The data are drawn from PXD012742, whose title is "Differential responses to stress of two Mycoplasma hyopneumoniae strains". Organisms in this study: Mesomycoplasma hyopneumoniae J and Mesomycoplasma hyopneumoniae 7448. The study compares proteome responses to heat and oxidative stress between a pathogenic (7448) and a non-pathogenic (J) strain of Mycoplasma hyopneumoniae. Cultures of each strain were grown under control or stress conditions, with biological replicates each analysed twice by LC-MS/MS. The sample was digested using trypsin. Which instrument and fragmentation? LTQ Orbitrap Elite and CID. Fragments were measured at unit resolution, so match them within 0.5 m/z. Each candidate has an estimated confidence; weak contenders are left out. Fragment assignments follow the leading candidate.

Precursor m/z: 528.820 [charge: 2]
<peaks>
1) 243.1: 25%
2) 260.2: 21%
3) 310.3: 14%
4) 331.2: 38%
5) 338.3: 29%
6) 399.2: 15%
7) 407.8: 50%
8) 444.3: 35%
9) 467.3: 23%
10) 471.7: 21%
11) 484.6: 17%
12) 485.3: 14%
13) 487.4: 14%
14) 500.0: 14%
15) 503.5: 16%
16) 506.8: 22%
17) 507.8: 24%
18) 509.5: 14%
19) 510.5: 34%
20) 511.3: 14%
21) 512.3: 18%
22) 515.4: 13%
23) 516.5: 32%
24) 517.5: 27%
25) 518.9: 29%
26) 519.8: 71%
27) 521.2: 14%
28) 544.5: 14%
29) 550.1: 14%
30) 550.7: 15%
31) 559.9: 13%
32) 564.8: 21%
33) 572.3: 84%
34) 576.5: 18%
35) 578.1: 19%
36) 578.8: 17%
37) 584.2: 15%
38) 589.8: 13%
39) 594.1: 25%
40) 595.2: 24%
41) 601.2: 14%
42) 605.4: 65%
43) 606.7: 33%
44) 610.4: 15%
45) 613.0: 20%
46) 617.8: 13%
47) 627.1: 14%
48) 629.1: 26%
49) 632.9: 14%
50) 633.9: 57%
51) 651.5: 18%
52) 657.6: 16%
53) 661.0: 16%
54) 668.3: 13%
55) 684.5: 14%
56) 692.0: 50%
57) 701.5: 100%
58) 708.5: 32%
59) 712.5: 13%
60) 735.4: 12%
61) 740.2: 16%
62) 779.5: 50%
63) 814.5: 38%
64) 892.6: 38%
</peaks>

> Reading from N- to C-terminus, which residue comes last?
The residue is lysine (K).

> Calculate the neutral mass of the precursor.
Multiplying (m/z − 1.00728) by 2 gives a neutral mass of 1055.625 Da.

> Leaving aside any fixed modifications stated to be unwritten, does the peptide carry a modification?
The answer is no.

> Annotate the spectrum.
{"701.5": "y6", "572.3": "y5", "519.8": "parent-H2O^2", "407.8": "y7^2", "331.2": "y3", "814.5": "y7", "444.3": "y4", "243.1": "b2", "467.3": "b4-H2O", "260.2": "y2", "485.3": "b4"}

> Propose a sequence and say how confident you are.
ELIEQIAIK, probability 0.99

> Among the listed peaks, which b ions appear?
b2 and b4.

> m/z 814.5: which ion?
Peak m/z 814.5 -> y7: the last 7 residues (IEQIAIK), charge 1+.

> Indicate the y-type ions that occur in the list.
y2, y3, y4, y5, y6 and y7.